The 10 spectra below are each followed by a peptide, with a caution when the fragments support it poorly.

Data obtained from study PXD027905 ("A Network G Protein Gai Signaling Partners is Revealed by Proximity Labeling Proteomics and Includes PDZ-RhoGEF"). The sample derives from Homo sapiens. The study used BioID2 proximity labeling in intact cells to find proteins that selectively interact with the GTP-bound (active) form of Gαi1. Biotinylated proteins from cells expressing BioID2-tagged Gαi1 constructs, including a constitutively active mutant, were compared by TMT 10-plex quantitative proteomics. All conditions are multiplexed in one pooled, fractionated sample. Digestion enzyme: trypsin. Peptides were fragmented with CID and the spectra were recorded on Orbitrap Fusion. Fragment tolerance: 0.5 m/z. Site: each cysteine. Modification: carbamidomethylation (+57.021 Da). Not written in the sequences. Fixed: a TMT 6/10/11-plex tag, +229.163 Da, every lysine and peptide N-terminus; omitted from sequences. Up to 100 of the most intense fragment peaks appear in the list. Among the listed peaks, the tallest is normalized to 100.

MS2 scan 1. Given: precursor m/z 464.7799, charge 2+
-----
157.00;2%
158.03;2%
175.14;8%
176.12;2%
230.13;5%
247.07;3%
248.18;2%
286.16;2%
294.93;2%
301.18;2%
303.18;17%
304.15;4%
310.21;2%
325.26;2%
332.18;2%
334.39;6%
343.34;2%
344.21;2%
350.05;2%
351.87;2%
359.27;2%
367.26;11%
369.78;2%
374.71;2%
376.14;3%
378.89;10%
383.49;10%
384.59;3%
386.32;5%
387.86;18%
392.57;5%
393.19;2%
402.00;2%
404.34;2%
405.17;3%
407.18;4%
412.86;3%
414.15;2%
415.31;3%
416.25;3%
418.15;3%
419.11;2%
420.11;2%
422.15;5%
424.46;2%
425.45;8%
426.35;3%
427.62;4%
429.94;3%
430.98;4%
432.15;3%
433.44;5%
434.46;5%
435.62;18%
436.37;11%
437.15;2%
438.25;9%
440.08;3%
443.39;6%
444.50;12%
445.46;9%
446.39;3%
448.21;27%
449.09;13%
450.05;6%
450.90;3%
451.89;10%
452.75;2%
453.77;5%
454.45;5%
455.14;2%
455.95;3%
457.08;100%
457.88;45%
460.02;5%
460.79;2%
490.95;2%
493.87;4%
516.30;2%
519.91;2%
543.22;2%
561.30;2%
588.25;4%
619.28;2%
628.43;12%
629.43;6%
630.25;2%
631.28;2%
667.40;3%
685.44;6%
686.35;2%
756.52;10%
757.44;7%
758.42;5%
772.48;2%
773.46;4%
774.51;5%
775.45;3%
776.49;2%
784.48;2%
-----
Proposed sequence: unidentified

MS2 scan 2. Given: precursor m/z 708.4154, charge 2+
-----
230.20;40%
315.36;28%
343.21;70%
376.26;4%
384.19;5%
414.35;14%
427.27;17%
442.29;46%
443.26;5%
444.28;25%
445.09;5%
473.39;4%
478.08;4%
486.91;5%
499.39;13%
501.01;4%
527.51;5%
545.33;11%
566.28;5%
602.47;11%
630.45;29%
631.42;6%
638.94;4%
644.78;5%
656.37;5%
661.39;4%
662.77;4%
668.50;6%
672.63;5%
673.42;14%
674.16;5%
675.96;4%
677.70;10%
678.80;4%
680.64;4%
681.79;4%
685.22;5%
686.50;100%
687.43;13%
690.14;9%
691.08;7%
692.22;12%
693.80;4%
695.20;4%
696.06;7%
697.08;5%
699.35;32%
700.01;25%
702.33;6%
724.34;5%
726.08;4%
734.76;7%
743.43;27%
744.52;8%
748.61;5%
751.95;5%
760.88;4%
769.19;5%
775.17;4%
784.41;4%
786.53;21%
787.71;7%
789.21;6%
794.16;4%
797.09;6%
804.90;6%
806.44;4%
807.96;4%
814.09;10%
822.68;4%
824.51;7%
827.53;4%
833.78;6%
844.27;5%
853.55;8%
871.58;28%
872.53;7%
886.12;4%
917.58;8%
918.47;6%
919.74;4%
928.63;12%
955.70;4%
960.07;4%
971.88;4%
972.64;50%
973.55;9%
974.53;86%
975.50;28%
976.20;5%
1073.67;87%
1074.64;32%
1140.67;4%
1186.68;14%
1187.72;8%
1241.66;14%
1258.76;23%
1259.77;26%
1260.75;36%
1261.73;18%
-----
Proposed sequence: unassigned

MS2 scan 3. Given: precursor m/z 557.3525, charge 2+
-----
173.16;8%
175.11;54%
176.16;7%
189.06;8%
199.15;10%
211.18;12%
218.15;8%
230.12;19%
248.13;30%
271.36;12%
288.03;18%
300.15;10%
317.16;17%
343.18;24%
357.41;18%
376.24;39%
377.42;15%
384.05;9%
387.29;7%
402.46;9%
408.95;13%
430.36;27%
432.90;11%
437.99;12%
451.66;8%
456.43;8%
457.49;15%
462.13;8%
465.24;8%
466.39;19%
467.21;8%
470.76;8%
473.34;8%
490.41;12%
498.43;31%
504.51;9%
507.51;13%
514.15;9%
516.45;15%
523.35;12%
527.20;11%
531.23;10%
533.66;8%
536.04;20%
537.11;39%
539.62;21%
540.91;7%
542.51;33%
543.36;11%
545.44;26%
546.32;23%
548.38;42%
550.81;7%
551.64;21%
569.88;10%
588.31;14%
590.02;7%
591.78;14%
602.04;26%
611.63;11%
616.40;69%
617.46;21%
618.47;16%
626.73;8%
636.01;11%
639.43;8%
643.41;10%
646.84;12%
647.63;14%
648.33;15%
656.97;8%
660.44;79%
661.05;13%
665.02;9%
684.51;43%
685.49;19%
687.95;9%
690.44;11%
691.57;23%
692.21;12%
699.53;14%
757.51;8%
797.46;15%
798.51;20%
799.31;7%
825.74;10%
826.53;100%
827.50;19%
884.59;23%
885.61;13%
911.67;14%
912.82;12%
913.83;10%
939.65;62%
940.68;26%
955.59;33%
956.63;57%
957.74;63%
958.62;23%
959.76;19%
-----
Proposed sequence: SIWPLIR [0.35]; or other [0.65]
Peak assignments:
* 826.53 = b5+
* 616.40 = b3+
* 939.65 = b6+
* 175.11 = y1+
* 684.51 = y5+
* 548.38 = precursor-H2O++
* 498.43 = y4+
* 430.36 = b2+
* 940.68 = b6+ iso1
* 617.46 = b3+ iso1
* 685.49 = y5+ iso1
* 827.50 = b5+ iso1
* 317.16 = b1+
* 797.46 = y6+

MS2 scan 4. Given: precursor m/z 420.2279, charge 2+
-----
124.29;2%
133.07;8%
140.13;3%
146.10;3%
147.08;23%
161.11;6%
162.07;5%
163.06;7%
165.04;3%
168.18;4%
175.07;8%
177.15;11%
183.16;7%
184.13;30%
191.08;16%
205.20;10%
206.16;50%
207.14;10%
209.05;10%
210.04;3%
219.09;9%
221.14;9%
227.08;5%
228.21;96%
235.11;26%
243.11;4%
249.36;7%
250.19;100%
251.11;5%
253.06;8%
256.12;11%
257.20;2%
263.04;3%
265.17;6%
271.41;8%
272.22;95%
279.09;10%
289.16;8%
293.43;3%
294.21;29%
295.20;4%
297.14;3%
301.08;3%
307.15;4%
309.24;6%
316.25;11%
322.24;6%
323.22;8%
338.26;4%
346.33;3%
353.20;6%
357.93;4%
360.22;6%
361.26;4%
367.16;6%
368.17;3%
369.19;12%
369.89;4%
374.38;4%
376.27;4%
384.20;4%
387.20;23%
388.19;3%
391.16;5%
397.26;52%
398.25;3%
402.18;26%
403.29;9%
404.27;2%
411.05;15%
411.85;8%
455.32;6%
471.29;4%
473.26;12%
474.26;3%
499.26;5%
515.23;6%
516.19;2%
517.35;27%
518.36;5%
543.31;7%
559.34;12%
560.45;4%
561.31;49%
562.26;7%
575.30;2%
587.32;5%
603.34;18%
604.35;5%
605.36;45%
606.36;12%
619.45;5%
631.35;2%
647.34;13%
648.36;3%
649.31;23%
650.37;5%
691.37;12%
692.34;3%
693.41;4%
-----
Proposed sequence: unassigned

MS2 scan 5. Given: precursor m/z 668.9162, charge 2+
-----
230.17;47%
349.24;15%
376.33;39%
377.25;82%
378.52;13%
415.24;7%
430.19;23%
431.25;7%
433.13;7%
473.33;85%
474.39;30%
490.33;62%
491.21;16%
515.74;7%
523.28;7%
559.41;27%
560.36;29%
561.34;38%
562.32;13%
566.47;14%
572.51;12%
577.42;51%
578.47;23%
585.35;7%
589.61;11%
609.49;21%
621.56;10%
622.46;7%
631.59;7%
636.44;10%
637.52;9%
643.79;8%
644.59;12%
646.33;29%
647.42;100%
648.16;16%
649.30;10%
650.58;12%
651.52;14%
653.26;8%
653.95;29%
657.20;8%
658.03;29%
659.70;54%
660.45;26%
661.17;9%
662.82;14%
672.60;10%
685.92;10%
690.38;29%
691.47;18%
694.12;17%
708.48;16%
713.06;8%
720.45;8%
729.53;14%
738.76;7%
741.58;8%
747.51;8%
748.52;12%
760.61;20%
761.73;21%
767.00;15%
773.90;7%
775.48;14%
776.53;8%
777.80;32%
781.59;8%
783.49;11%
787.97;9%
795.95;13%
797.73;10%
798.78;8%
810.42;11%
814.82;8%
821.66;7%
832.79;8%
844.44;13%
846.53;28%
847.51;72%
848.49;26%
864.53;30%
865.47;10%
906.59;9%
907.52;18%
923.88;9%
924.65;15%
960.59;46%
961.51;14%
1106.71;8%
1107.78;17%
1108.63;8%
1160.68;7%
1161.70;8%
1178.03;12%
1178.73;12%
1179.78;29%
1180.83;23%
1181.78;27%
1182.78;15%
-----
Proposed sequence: no reliable match

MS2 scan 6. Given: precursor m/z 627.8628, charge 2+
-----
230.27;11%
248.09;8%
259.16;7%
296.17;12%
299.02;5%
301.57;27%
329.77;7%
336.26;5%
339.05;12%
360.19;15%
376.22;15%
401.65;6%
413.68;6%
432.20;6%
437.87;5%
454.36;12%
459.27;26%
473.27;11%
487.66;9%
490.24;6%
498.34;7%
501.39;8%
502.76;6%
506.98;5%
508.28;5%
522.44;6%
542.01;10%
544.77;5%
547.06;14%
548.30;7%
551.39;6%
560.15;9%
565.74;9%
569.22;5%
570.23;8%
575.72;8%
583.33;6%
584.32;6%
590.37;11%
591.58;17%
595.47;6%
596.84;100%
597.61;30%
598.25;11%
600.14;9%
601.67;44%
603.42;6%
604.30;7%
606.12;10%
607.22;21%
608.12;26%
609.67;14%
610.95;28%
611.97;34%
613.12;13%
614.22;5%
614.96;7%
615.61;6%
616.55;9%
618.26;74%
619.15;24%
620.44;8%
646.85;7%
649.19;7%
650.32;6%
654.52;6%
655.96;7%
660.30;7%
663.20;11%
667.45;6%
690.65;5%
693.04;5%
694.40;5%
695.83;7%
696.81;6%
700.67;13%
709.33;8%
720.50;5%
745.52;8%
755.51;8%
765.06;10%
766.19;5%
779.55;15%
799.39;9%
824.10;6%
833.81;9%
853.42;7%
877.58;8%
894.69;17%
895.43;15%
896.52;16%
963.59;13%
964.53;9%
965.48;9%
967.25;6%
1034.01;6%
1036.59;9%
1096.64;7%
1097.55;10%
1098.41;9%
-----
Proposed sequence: no confident match

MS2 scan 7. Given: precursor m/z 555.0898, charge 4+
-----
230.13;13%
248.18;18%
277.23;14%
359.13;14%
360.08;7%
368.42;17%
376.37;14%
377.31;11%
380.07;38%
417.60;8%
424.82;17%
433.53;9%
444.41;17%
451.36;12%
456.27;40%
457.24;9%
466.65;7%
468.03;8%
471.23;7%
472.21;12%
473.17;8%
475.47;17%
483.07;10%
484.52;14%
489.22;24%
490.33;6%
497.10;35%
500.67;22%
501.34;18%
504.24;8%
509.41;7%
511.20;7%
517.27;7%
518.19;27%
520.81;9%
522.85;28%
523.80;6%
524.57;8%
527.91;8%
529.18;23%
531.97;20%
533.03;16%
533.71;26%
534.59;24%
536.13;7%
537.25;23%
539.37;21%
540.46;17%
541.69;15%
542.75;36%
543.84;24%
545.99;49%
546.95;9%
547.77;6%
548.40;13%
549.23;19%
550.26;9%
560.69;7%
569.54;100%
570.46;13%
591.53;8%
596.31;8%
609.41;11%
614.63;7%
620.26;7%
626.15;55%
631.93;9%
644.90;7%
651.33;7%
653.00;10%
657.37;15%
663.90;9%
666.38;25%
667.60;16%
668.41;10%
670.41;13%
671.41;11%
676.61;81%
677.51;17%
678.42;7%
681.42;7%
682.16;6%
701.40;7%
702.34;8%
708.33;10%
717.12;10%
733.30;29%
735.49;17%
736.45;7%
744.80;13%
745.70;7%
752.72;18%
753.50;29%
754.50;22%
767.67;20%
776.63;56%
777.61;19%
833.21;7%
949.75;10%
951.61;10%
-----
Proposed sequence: unknown

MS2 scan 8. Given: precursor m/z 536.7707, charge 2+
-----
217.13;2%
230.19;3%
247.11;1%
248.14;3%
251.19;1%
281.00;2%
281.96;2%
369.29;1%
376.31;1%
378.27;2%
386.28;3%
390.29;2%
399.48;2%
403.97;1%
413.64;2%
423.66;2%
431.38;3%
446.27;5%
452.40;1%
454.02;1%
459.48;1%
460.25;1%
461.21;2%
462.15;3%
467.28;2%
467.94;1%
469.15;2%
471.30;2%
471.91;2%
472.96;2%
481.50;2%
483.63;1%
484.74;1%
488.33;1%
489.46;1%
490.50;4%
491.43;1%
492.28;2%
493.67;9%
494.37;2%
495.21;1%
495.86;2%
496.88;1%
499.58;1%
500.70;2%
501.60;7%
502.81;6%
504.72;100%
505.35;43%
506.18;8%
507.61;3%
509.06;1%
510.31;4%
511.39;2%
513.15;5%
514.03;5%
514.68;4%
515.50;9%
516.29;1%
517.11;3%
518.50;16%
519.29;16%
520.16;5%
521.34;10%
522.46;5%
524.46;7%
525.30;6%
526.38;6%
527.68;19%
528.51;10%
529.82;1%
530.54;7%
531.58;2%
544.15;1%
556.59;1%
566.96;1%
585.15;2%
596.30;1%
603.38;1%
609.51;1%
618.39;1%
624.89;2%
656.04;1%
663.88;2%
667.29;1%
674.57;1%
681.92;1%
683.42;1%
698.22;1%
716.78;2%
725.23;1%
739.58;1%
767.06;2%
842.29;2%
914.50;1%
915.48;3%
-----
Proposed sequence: no peptide assigned

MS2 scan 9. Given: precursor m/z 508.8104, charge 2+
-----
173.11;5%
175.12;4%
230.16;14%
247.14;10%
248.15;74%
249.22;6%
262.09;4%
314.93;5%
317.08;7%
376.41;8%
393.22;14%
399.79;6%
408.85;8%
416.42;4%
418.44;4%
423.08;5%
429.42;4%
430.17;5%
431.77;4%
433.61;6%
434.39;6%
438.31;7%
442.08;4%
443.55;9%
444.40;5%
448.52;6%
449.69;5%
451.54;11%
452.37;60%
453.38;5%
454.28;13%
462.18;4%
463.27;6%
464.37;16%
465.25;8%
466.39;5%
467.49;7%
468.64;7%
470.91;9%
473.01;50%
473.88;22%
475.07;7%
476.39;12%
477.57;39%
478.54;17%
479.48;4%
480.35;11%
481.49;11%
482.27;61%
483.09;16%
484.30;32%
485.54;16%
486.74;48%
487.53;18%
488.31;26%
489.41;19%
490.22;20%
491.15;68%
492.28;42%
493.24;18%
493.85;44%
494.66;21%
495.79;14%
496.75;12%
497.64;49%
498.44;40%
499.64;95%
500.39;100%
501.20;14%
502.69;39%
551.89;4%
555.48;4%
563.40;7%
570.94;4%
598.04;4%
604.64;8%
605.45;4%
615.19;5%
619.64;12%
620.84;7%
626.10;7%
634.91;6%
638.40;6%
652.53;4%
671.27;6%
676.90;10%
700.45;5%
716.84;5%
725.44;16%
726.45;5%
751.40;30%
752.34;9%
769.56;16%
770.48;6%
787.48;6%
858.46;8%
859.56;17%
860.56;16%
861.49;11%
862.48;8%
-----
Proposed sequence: no peptide assigned

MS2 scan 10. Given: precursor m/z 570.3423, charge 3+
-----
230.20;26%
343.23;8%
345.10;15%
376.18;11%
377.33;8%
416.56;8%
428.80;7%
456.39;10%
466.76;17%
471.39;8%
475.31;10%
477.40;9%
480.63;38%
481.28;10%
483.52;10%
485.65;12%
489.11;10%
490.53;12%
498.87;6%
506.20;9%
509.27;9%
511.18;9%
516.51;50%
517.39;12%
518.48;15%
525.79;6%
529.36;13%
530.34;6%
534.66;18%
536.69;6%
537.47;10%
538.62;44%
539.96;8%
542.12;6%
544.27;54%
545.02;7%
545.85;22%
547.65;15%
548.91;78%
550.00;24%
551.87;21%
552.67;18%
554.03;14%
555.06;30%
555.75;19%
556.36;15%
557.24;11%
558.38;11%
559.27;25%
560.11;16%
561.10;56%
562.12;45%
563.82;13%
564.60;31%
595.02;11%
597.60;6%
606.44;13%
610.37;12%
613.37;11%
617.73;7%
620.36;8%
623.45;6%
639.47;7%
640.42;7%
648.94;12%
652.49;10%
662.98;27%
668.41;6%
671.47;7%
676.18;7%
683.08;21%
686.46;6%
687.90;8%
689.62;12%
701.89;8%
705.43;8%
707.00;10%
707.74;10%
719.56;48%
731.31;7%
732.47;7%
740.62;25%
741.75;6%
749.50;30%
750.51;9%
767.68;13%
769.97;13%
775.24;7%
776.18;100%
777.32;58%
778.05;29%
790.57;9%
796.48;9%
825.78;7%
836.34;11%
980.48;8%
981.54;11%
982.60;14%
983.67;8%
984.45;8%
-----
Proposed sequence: DSGNKPPGLLPR [0.99]
Bond coverage: 8 of 11; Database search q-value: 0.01; Species: Homo sapiens
Peak assignments:
* 719.56 = b10++
* 564.60 = precursor-H2O+++
* 749.50 = y7+
* 662.98 = b9++
* 683.08 = y11++
* 345.10 = b1+
* 554.03 = y8++
* 529.36 = b6++
* 606.44 = b8++
* 652.49 = y6+
* 750.51 = y7+ iso1
* 732.47 = y7-NH3+
* 639.47 = y10++